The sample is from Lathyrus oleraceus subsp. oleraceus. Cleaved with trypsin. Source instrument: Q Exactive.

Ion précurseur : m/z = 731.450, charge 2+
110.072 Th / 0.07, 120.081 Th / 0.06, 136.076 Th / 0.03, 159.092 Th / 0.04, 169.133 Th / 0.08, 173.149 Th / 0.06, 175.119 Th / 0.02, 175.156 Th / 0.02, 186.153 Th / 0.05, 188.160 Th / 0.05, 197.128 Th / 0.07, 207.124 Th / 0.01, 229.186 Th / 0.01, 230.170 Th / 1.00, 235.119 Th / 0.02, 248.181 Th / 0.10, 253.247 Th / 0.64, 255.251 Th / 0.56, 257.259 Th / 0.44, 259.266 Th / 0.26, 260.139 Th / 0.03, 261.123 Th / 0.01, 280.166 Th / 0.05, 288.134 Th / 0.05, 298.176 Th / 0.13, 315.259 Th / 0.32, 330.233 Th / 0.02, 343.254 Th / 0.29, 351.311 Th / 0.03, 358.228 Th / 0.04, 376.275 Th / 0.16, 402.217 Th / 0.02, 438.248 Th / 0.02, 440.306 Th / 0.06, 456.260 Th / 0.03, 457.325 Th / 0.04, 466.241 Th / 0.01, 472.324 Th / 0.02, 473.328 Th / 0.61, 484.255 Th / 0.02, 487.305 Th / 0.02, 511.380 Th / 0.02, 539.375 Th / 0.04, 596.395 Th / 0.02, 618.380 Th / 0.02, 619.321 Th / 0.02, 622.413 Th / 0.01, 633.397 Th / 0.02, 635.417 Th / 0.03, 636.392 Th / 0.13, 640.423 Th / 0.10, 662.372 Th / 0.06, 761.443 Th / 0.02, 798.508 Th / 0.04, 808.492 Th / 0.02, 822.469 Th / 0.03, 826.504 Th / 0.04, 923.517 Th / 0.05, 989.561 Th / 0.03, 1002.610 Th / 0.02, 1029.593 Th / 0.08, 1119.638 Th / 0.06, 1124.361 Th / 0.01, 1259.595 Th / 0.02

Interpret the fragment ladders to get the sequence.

Precursor m/z 731.450, charge 2+, neutral mass 1460.885 Da.

y series, C-terminal end first, starting from the mass of water plus a proton (19.018):
y1 376.275: +357.257 = K(+229.16)
y2 473.328: +97.053 = P
y3 636.392: +163.064 = Y
y4 822.469: +186.077 = W
y5 923.517: +101.048 = T
y7 1119.638: +196.121 = a mass that would fit P + V
Between the last y ion and the whole peptide (MH+): 342.25 = L/I with the terminal +229.16

b ladder from the N-terminus, baseline proton = 1.007:
b1 343.254: +342.247 = L/I with the terminal +229.16
b2 440.306: +97.052 = P
b3 539.375: +99.069 = V
b4 640.423: +101.048 = T
b5 826.504: +186.081 = W
b6 989.561: +163.057 = Y
The last b ion falls 454.32 short of MH+ minus water, which corresponds to a mass that would fit K(+229.16) + P

The peptide that matches is [+229.1629]-LPVTWYPK[+229.1629], with a calculated mass of 1460.880 Da. Telling L from I takes more than these masses.

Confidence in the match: very strong, 99%
Assigned peaks: 136.08 -> imm Y; 159.09 -> imm W; 230.17 -> cleaved tag; 280.17 -> internal-PVT-H2O; 298.18 -> internal-PVT; 315.26 -> a1; 343.25 -> b1; 376.28 -> y1; 440.31 -> b2; 473.33 -> y2; 484.26 -> internal-PVTW; 511.38 -> a3; 539.38 -> b3; 618.38 -> y3-H2O; 622.41 -> b4-H2O; 636.39 -> y3; 640.42 -> b4; 798.51 -> a5; 808.49 -> b5-H2O; 822.47 -> y4; 826.50 -> b5; 923.52 -> y5; 989.56 -> b6; 1119.64 -> y7